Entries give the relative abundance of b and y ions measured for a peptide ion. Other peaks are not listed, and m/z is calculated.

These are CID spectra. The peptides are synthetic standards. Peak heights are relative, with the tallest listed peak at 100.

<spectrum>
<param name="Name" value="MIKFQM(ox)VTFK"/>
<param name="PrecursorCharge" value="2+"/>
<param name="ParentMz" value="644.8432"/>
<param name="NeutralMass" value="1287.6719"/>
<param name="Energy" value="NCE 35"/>
<masses>245.1318 294.1812 321.1700 373.2268 385.1993 395.2289 398.1982 447.7324 458.7335 494.2973 498.2563 520.2952 522.7809 571.7905 579.3230 641.3327 648.3538 769.3913 795.3892 894.4576 916.4597 995.5052 1044.5547 1142.5737 1157.6387</masses>
<heights>3.5 4.4 0.1 3.6 1.8 8.9 0.5 0.7 1.7 3.3 2.0 11.5 100.0 3.6 13.4 0.1 0.4 20.0 2.1 4.9 60.8 5.5 18.8 6.6 1.0</heights>
<ann>"b2" "y2" "y5(2+)" "b3" "y6(2+)" "y3" "b6(2+)" "b7(2+)" "y7(2+)" "y4" "b8(2+)" "b4" "y8(2+)" "b9(2+)" "y9(2+)" "y5" "b5" "y6" "b6" "b7" "y7" "b8" "y8" "b9" "y9"</ann>
</spectrum>

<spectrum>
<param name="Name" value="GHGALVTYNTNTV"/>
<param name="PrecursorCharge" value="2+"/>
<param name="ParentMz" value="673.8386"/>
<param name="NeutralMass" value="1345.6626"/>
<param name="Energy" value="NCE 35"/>
<masses>195.0876 219.1339 252.1091 268.1530 323.1462 333.1768 400.2085 434.2245 436.2303 457.2299 507.7538 535.2987 548.2675 564.7753 615.2991 636.3464 645.3279 711.3308 799.4097 812.3785 911.4469 913.4526 1014.5003 1024.5310 1095.5681 1128.5432 1152.5895 1229.5909</masses>
<heights>1.8 5.9 1.5 0.2 5.5 3.0 0.4 4.7 19.8 0.7 6.2 100.0 17.0 9.9 94.9 29.0 0.5 16.4 39.6 58.0 9.9 28.8 28.0 3.2 0.7 29.3 1.0 0.9</heights>
<ann>"b2" "y2" "b3" "b6(2+)" "b4" "y3" "b8(2+)" "y4" "b5" "b9(2+)" "b10(2+)" "b6" "y5" "b11(2+)" "b12(2+)" "b7" "y12(2+)" "y6" "b8" "y7" "y8" "b9" "b10" "y9" "y10" "b11" "y11" "b12"</ann>
</spectrum>

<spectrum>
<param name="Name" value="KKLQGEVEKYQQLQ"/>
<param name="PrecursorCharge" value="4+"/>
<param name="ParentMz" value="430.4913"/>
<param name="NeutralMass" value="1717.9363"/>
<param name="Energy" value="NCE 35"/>
<masses>129.1022 147.0764 185.7919 228.8062 249.6736 257.1972 260.1605 261.8289 278.1843 342.7056 347.5415 370.2813 388.2191 392.2398 404.2216 444.5821 456.7611 468.7429 498.3398 516.2776 518.2771 524.9630 530.9544 555.3613 582.7984 602.3402 611.3091 666.3695 675.3384 679.3409 684.4039 730.3988 783.4723 786.9409 807.4359 936.4785 1035.5470</masses>
<heights>1.1 7.7 0.1 0.3 0.2 0.4 2.3 0.1 0.1 1.3 0.9 0.9 1.5 2.4 1.1 4.2 2.1 0.5 0.6 24.7 0.9 100.0 12.6 0.6 0.4 0.8 0.1 1.5 0.3 0.3 0.1 11.2 0.1 0.2 0.1 0.1 0.1</heights>
<ann>"b2(2+)" "y1" "b5(3+)" "b6(3+)" "b4(2+)" "b2" "y2" "b7(3+)" "b5(2+)" "b6(2+)" "b9(3+)" "b3" "y3" "b7(2+)" "y6(2+)" "b11(3+)" "b8(2+)" "y7(2+)" "b4" "y4" "y8(2+)" "b13(3+)" "y13(3+)" "b5" "y9(2+)" "b10(2+)" "y10(2+)" "b11(2+)" "y11(2+)" "y5" "b6" "b12(2+)" "b7" "b13(2+)" "y6" "y7" "y8"</ann>
</spectrum>